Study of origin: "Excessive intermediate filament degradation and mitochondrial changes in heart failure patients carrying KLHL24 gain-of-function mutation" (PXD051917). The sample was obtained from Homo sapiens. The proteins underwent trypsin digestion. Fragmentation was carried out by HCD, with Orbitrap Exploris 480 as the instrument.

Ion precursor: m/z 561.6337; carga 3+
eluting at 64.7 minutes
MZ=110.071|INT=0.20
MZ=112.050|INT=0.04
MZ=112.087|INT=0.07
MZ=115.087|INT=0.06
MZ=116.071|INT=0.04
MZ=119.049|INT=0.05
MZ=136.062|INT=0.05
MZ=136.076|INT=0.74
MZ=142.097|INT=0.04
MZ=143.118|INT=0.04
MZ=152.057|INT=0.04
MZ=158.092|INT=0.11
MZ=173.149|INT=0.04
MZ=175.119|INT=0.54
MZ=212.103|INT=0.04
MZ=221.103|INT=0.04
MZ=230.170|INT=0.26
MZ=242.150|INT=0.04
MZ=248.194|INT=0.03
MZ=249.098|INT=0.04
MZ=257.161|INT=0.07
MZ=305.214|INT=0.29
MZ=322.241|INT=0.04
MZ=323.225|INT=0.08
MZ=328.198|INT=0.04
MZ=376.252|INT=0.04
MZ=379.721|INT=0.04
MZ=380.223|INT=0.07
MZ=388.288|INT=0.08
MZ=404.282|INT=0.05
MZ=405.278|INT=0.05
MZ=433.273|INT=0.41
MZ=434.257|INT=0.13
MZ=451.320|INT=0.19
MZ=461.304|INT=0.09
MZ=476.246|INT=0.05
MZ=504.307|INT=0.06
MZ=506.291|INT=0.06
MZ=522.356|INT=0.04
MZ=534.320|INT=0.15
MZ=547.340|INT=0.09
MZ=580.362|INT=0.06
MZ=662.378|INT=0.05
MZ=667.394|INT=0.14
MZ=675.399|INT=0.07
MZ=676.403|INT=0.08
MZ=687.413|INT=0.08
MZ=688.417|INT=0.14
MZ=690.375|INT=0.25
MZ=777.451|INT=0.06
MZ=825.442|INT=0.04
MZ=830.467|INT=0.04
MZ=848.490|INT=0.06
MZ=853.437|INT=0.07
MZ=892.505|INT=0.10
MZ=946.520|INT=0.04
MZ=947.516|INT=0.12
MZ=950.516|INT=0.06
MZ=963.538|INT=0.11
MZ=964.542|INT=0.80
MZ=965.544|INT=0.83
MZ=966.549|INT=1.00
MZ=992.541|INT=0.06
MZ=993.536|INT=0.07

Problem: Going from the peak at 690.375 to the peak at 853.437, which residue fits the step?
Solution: Taking the difference yields 163.062, in agreement with tyrosine (Y), residue mass 163.063.

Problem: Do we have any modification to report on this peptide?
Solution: Yes, the peptide has a TMTpro tag on the N-terminus and a TMTpro tag on K8.

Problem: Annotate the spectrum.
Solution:
- 451.320: y1 +K[+304.2071]
- 580.362: y2 +E
- 667.394: y3 +S
- 433.273: b1 +[+304.2071]-Q
- 690.375: b3 +EQ
- 853.437: b4 +Y
- 405.278: a1
- 534.320: a2
- 662.378: a3
- 825.442: a4
- 136.076: Y immonium
- 305.214: whole tag

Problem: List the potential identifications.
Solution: [+304.2071]-QEQYYSEK[+304.2071]
Probability correct: 0.99

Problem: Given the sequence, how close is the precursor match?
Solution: With a calculated m/z of 561.6342, the error comes to -0.9 ppm.

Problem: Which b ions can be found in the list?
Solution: b1, b3 and b4.

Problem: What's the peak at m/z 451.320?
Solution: The m/z 451.320 peak is y1, meaning the last residue (K), charge 1+.